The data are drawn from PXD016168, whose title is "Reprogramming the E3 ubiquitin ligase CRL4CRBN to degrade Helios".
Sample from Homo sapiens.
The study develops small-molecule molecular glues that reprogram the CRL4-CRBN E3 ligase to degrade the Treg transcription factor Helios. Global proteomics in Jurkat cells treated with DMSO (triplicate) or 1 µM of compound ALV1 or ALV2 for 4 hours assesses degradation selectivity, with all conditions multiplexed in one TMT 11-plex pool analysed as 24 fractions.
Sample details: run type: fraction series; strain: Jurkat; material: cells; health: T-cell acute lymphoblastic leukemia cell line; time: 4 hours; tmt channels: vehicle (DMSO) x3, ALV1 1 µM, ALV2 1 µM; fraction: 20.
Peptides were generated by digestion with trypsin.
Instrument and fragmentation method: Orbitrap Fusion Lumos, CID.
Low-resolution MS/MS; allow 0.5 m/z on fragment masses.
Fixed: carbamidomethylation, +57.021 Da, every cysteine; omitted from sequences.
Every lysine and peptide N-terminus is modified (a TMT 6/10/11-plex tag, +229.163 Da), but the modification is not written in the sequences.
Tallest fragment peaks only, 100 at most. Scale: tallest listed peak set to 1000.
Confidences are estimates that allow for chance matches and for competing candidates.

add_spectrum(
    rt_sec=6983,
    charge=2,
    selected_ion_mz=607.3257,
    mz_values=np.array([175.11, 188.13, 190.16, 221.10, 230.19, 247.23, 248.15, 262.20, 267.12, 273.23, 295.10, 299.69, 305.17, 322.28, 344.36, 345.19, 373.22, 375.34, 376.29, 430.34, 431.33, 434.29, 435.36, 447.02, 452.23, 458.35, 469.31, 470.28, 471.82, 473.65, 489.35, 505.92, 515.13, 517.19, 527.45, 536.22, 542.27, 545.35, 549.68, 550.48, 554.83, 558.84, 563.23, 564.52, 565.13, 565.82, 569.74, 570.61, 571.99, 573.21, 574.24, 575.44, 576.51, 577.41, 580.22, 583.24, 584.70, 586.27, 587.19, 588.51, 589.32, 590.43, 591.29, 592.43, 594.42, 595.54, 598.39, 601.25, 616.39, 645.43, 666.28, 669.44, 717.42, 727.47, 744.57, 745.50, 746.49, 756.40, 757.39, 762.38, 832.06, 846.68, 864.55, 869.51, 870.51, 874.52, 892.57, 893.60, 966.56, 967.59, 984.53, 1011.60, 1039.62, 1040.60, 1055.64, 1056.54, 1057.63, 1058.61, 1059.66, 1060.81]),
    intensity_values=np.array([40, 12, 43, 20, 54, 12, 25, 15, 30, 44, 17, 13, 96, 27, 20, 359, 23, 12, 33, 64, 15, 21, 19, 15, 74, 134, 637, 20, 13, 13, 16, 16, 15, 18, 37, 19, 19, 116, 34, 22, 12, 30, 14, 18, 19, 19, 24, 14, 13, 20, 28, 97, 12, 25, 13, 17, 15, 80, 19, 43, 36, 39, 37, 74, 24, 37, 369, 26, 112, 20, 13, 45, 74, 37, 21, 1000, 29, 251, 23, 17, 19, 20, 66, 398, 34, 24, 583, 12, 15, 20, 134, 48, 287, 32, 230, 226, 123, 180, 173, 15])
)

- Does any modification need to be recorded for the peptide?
  Negative.

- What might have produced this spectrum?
  DISAEFFR
Estimated confidence: firm

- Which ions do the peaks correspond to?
  175.11: y1
305.17: y2-NH3
322.28: y2
345.19: b1
430.34: a2
452.23: y3-NH3
458.35: b2
469.31: y3
470.28: y3 13C
527.45: b3-H2O
545.35: b3
616.39: b4
669.44: y5
717.42: a5
727.47: b5-H2O
745.50: b5
746.49: b5 13C
756.40: y6
757.39: y6 13C
864.55: a6
869.51: y7
870.51: y7 13C
874.52: b6-H2O
892.57: b6
893.60: b6 13C
1011.60: a7
1039.62: b7
1040.60: b7 13C